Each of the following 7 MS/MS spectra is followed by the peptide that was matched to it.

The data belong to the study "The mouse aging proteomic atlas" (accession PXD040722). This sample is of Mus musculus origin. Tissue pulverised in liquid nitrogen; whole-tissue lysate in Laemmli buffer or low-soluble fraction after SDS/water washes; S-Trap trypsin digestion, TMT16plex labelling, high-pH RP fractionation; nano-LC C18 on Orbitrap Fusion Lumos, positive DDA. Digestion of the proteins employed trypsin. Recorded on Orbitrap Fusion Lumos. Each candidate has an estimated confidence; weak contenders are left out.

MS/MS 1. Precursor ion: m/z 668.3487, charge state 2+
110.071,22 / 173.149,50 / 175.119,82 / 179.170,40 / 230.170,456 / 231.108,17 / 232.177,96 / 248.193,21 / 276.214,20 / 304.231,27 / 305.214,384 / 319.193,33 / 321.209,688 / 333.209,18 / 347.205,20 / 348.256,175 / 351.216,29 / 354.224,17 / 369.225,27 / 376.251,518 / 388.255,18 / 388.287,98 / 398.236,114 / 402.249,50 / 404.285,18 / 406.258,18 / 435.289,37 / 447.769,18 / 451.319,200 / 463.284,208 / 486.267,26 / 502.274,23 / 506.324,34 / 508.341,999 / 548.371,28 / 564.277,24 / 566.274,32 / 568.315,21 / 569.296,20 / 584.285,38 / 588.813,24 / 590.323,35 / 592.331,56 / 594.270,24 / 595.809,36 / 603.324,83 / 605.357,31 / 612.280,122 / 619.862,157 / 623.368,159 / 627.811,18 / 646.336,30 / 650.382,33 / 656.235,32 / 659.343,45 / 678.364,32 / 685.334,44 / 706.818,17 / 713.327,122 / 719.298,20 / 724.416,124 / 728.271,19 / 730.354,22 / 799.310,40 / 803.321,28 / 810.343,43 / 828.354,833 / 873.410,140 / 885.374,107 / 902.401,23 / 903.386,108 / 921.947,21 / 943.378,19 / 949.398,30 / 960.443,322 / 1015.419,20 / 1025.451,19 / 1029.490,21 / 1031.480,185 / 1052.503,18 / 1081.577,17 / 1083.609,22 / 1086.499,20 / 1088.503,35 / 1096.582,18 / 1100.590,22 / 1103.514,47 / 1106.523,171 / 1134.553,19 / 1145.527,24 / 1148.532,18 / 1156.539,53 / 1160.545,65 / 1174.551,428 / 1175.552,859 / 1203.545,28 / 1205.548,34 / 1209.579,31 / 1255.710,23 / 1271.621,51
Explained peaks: 451.319 -> y1, 508.341 -> y2, 623.368 -> y3, 724.416 -> y4, 873.410 -> y5, 960.443 -> y6, 376.251 -> b1, 463.284 -> b2, 612.280 -> b3, 713.327 -> b4, 828.354 -> b5, 885.374 -> b6, 605.357 -> y3-H2O, 594.270 -> b3-H2O, 810.343 -> b5-H2O, 348.256 -> a1, 435.289 -> a2, 584.285 -> a3, 685.334 -> a4, 659.343 -> precursor-H2O²⁺, 305.214 -> tag ion
Proposed peptide: [+304.2071]-ASC[+45.9877]TDGK[+304.2071] [90%]

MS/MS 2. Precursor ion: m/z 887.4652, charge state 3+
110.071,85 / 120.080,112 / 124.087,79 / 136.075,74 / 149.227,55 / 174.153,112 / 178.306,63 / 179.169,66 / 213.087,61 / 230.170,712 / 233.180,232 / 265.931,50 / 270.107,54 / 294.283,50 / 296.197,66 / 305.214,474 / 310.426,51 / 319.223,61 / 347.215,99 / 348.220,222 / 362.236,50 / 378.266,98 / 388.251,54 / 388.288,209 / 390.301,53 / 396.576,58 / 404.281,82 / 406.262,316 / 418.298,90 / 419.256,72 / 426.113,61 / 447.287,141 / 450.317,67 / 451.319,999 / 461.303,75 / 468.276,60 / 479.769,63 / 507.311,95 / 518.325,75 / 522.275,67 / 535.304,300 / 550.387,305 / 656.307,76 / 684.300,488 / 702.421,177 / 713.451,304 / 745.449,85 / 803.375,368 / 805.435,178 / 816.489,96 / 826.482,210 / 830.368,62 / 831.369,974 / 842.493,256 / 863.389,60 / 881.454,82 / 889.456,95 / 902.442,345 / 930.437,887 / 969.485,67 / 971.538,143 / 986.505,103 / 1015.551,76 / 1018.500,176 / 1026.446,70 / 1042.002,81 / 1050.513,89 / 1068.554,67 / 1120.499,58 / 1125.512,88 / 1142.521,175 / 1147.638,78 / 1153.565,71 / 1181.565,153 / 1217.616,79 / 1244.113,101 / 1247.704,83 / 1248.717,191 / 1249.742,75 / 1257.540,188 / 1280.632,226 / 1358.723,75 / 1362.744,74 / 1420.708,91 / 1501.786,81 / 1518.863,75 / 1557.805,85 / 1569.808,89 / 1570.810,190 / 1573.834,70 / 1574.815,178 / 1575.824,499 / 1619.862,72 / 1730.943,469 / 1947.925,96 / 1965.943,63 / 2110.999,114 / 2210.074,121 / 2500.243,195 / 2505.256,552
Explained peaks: 451.319 -> y1, 550.387 -> y2, 713.451 -> y3, 842.493 -> y4, 971.538 -> y5, 702.421 -> y6²⁺, 1518.863 -> y7, 1730.943 -> y9, 406.262 -> b1, 535.304 -> b2, 684.300 -> b3, 831.369 -> b4, 930.437 -> b5, 1142.521 -> b7, 1257.540 -> b8, 1947.925 -> b11, 2110.999 -> b12, 2210.074 -> b13, 378.266 -> a1, 507.311 -> a2, 656.307 -> a3, 803.375 -> a4, 902.442 -> a5, 881.454 -> precursor-H2O³⁺, 213.087 -> int. PD, 426.113 -> int. EC[+45.9877]F, 889.456 -> int. PDDK[+304.2071]E, 1018.500 -> int. PDDK[+304.2071]EE, 120.080 -> Imm-F, 136.075 -> Imm-Y, 305.214 -> tag ion
Proposed peptide: [+304.2071]-TEC[+45.9877]FVPDDK[+304.2071]EEYVK[+304.2071] [90%]

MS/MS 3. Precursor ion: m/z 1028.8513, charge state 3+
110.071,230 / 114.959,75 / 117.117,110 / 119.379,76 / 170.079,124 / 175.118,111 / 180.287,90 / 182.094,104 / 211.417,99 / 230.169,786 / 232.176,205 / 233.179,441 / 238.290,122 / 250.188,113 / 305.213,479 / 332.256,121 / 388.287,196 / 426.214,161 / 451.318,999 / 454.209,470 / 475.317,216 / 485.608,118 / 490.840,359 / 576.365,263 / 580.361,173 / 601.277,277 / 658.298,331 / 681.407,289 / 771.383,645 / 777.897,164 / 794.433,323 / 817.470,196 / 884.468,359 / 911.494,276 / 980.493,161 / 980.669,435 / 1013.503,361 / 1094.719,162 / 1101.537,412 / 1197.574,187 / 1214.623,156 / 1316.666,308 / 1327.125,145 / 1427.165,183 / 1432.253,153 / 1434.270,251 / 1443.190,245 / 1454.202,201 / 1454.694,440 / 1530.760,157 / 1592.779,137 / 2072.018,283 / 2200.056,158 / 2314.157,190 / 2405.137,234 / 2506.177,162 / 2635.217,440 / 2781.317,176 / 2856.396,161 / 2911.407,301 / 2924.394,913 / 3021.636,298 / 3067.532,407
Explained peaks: 451.318 -> y1, 580.361 -> y2, 681.407 -> y3, 911.494 -> y5, 777.897 -> y10²⁺, 2072.018 -> y15, 2314.157 -> y17, 454.209 -> b1, 601.277 -> b2, 658.298 -> b3, 771.383 -> b4, 884.468 -> b5, 1013.503 -> b6, 426.214 -> a1, 305.213 -> tag ion
Proposed peptide: [+304.2071]-C[+45.9877]FGLIESSTLEQTREETETEK[+304.2071] [90%]

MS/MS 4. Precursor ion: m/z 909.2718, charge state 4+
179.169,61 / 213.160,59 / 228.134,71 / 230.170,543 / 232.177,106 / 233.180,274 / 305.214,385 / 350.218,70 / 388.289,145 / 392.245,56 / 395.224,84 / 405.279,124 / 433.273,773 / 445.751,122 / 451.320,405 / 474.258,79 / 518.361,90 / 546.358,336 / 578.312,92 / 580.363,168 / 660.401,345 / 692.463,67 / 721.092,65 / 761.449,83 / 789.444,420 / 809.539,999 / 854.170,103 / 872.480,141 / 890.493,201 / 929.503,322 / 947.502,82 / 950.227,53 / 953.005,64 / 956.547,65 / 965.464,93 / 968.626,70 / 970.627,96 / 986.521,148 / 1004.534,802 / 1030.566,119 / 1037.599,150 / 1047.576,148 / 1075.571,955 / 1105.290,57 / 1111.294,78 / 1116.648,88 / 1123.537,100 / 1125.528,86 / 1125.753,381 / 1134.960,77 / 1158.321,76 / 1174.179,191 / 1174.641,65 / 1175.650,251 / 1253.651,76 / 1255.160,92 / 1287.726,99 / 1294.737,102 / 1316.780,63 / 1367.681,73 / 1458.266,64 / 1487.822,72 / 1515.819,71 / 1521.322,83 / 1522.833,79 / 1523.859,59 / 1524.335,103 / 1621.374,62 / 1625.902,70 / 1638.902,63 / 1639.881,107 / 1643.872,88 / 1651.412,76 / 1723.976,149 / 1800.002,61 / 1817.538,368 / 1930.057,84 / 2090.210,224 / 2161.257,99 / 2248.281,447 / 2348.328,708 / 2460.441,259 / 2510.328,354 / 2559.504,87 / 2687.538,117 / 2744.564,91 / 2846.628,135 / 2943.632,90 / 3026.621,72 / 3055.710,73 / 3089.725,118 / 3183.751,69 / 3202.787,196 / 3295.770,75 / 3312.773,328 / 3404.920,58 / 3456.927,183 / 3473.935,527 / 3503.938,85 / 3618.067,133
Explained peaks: 451.320 -> y1, 580.363 -> y2, 1125.753 -> y4, 1723.976 -> y9, 2090.210 -> y12, 2161.257 -> y13, 721.092 -> y13³⁺, 2248.281 -> y14, 1174.179 -> y15²⁺, 2460.441 -> y16, 2559.504 -> y17, 2744.564 -> y20, 433.273 -> b1, 546.358 -> b2, 660.401 -> b3, 789.444 -> b4, 890.493 -> b5, 1004.534 -> b7, 1075.571 -> b8, 1174.641 -> b9, 1287.726 -> b10, 1255.160 -> b21²⁺, 3183.751 -> b24, 872.480 -> b5-H2O, 929.503 -> b6-H2O, 986.521 -> b7-H2O, 405.279 -> a1, 518.361 -> a2, 761.449 -> a4, 1047.576 -> a8, 1817.538 -> precursor²⁺, 213.160 -> int. VL, 228.134 -> int. LN, 305.214 -> tag ion
Proposed peptide: [+304.2071]-QLNETGGAVLVSAPIRPEEQDK[+304.2071]LEK[+304.2071] [99%]
Calculated monoisotopic mass: 3633.0559 Da
Precursor mass error: +0.6 ppm

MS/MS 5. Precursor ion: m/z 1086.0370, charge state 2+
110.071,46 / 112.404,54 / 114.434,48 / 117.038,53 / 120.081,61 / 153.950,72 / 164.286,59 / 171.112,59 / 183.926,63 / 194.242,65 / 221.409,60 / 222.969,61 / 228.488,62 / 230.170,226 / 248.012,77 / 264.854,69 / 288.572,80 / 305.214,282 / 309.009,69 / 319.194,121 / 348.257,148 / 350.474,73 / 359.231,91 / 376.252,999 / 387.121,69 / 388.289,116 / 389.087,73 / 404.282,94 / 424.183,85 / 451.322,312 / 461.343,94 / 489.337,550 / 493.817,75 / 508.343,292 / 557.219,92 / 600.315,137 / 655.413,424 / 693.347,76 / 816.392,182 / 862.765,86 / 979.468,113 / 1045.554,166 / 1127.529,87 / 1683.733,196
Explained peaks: 451.322 -> y1, 600.315 -> y2, 816.392 -> y4, 979.468 -> y5, 376.252 -> b1, 489.337 -> b2, 1045.554 -> b8, 348.257 -> a1, 461.343 -> a2, 557.219 -> int. PGADTD, 120.081 -> Imm-F, 305.214 -> tag ion
Proposed peptide: [+304.2071]-ALPGADTDFYSEC[+45.9877]K[+304.2071] [90%]

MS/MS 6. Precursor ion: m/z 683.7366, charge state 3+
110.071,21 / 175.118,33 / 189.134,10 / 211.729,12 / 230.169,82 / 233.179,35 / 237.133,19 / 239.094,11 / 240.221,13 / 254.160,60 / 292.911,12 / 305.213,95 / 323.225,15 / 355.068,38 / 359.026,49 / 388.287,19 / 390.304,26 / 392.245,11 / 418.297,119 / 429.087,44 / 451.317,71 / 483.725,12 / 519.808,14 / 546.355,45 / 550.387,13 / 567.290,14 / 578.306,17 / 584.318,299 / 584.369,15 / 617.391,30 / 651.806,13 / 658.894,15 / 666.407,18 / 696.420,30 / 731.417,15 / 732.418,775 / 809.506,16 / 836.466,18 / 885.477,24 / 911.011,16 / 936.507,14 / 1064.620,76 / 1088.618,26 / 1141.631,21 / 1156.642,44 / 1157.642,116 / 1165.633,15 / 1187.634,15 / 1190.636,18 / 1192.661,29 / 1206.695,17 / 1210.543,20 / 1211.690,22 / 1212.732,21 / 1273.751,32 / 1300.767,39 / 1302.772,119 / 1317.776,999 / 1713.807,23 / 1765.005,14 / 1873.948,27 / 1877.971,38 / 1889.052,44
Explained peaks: 451.317 -> y1, 696.420 -> y4, 809.506 -> y5, 1064.620 -> y8, 1317.776 -> y10, 418.297 -> b1, 546.355 -> b2, 617.391 -> b3, 732.418 -> b4, 390.304 -> a1, 254.160 -> int. PR, 305.213 -> tag ion
Proposed peptide: [+304.2071]-LQADPRPGTLSGTK[+304.2071] [99%]
Calculated monoisotopic mass: 2048.1875 Da
Precursor mass error: +0.2 ppm

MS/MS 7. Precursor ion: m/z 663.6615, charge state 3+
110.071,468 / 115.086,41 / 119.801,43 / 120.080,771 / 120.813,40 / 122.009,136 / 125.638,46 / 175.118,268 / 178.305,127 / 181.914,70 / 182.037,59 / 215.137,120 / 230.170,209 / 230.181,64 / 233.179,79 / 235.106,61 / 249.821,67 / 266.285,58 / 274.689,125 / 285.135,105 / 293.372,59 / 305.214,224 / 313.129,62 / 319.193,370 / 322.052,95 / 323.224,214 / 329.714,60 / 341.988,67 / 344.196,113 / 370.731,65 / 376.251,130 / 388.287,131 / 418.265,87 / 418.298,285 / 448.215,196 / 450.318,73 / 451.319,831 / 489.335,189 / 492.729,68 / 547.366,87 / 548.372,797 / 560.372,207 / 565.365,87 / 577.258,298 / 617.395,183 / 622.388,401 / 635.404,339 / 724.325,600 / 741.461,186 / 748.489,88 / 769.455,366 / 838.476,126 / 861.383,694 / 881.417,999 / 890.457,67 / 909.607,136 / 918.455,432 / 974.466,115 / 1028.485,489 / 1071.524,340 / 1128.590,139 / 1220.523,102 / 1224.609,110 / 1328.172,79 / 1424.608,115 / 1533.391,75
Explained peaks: 175.118 -> y1, 448.215 -> y4, 577.258 -> y5, 724.325 -> y6, 861.383 -> y7, 974.466 -> y8, 1071.524 -> y9, 1220.523 -> y10, 1424.608 -> y12, 418.298 -> b1, 565.365 -> b2, 622.388 -> b3, 769.455 -> b4, 918.455 -> b5, 1128.590 -> b7, 741.461 -> a4, 890.457 -> a5, 285.135 -> int. HF, 110.071 -> Imm-H, 120.080 -> Imm-F, 305.214 -> tag ion
Proposed peptide: [+304.2071]-LFGFC[+45.9877]PLHFEGSER [90%]